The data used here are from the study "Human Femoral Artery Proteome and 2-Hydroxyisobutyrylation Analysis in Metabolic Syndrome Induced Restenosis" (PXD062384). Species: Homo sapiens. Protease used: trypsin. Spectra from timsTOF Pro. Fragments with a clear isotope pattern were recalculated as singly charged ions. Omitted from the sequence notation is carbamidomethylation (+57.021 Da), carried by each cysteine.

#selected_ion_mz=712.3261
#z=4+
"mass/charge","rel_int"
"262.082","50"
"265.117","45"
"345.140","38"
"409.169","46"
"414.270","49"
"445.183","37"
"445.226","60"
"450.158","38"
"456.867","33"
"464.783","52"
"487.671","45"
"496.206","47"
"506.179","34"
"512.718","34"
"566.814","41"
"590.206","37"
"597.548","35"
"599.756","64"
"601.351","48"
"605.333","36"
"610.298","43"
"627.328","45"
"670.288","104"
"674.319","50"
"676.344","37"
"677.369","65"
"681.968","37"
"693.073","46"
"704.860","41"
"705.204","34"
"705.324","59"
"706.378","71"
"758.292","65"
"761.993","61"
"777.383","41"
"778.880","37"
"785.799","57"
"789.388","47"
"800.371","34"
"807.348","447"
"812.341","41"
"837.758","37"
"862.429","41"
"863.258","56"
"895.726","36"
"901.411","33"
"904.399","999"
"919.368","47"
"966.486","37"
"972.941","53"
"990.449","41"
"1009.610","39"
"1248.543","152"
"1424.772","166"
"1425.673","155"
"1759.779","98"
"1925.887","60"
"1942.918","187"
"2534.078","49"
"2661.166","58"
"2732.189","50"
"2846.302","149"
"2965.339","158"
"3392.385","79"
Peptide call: no confident match
Observed mass: 2845.275 Da